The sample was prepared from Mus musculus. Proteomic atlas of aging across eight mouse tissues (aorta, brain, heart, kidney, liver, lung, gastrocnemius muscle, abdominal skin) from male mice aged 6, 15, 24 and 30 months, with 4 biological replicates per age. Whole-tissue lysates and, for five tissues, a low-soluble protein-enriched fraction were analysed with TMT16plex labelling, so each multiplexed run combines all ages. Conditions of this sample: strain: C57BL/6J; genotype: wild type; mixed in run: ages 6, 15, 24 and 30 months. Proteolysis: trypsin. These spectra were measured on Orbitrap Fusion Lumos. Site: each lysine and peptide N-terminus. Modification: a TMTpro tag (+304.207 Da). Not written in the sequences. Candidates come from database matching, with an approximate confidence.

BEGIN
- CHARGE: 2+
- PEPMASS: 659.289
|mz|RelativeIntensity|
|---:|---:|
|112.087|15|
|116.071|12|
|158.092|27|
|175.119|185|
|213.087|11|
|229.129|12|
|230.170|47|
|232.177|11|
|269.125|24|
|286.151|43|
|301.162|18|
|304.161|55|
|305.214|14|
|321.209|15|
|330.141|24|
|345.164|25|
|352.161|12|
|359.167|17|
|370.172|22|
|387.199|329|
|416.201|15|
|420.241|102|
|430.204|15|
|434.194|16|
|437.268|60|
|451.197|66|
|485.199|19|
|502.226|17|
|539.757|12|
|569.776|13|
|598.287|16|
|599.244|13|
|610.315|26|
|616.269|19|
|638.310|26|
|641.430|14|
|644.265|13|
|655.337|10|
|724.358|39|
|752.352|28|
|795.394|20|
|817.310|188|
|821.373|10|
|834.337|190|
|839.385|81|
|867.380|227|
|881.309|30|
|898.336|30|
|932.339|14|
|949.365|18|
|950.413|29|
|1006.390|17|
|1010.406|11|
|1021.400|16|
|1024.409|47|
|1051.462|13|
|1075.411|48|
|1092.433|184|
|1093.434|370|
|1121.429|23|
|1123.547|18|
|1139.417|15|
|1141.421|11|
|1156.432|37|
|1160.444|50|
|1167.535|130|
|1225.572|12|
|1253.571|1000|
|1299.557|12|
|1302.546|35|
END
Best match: DW[Dioxidation]NDM[Oxidation]ER (90%)
Theoretical neutral mass: 1316.5628 Da | Intensity explained: 36% | Bonds covered: 6 of 6 | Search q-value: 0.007 | Order not shown by the fragments: none
Explained peaks:
112.087 → immonium R-NH3
158.092 → y1-NH3
175.119 → y1
286.151 → y2-H2O
304.161 → y2
305.214 → intact tag
387.199 → y3-CH4SO
420.241 → b1
451.197 → y3
502.226 → y4-CH4SO
610.315 → a2
616.269 → y5-CH4SO
638.310 → b2
724.358 → a3
752.352 → b3
834.337 → y6-CH4SO
839.385 → a4
867.380 → b4
881.309 → y6-NH3
898.336 → y6
950.413 → b5-CH4SO